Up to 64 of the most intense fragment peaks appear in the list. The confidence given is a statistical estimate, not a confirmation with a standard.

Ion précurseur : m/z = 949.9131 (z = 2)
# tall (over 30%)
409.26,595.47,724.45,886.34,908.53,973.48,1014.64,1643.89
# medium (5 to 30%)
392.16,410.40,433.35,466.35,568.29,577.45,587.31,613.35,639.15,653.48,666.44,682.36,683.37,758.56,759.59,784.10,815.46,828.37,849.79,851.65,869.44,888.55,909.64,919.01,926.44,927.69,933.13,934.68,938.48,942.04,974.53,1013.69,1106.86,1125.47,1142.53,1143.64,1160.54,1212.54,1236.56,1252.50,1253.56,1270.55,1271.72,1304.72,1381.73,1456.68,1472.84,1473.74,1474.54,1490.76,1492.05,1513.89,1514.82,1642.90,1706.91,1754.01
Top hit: KQENEEQSW(+15.99)EADYAR
Probability: 0.90
Molecular formula: C79H115N23O32
Monoisotopic mass: 1897.8078 Da
Mass error: +2.0 ppm
Matched intensity: 45%
Bond coverage: 9 of 14
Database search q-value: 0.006
Protein's organism: Rattus norvegicus
Measured neutral mass: 1897.812 Da
Stretches of unproven order: K1-Q2, N4-E5, A11-D12, Y13-R15
Ion assignments: 409.26 -> y3, 410.40 -> y3 M+1, 577.45 -> y5-H2O, 595.47 -> y5, 724.45 -> y6, 758.56 -> b6, 869.44 -> b7-NH3, 886.34 -> b7 or y14++, 926.44 -> y7, 973.48 -> b8, 974.53 -> b8 M+1, 1013.69 -> y8, 1253.56 -> y10-NH3, 1270.55 -> y10, 1271.72 -> y10 M+1, 1304.72 -> b10, 1381.73 -> y11-H2O, 1472.84 -> b12-H2O, 1473.74 -> b12-NH3, 1490.76 -> b12, 1513.89 -> y12, 1514.82 -> y12 M+1, 1642.90 -> y13, 1706.91 -> b14-H2O

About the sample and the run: Derived from Rattus norvegicus. Experimental condition: strain: CHO; material: cells; genotype: stable expression of RNG140-GFP; treatment: anti-GFP immunoprecipitation; extract: immunoprecipitate, in-gel trypsin digest. enzyme=trypsin. The data come from LTQ Orbitrap Elite. MS2 resolution: low (0.5 m/z tolerance).